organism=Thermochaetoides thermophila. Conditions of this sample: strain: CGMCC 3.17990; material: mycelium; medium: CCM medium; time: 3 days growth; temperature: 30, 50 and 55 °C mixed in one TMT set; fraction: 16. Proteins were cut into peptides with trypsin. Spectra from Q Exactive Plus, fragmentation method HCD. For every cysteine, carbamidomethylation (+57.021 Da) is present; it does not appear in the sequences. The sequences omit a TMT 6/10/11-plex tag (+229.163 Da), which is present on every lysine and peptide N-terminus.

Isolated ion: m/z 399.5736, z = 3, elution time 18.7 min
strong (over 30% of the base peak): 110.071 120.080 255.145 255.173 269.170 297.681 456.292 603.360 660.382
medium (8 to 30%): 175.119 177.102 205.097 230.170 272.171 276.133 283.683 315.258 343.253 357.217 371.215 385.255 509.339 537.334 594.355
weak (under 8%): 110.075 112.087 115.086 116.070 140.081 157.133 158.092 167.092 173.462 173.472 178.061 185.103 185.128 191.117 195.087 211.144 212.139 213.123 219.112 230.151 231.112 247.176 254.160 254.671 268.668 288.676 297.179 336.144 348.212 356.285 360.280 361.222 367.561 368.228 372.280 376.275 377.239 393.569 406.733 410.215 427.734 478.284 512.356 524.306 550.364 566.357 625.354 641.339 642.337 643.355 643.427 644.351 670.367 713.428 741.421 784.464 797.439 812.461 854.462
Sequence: IGHGFALPR
Confidence: secure
Next best: none found
PTMs: only the fixed ones
Chemical formula: C53[13C]4H90N15[15N]O12
Precursor mass error: -3.3 ppm
Cleavages seen: 8 of 8
Protein: adenosine deaminase (CTHT_0041000, G0SA49)
Taxon: Chaetomium thermophilum
Measured neutral mass: 1195.699 Da
Fragment matches: 175.12 -> y1 | 272.17 -> y2 | 385.26 -> y3 | 456.29 -> y4 | 603.36 -> y5 | 660.38 -> y6 | 797.44 -> y7 | 854.46 -> y8 | 427.73 -> y8++ | 343.25 -> b1 | 537.33 -> b3 | 269.17 -> b3++ | 594.36 -> b4 | 297.68 -> b4++ | 741.42 -> b5 | 371.22 -> b5++ | 812.46 -> b6 | 406.73 -> b6++ | 158.09 -> y1-NH3 | 254.16 -> y2-H2O | 255.15 -> y2-NH3 | 368.23 -> y3-NH3 | 643.36 -> y6-NH3 | 288.68 -> b4-H2O++ | 315.26 -> a1 | 372.28 -> a2 | 509.34 -> a3 | 566.36 -> a4 | 713.43 -> a5 | 784.46 -> a6 | 393.57 -> precursor-H2O+++ | 157.13 -> AL-CO internal | 167.09 -> GH-CO internal | 177.10 -> GF-CO internal | 185.13 -> AL internal | 191.12 -> FA-CO internal | 195.09 -> GH internal | 205.10 -> GF internal | 211.14 -> LP internal | 219.11 -> FA internal | 276.13 -> GFA internal | 110.07 -> imm. H | 112.09 -> imm. R-NH3 | 120.08 -> imm. F | 230.17 -> intact tag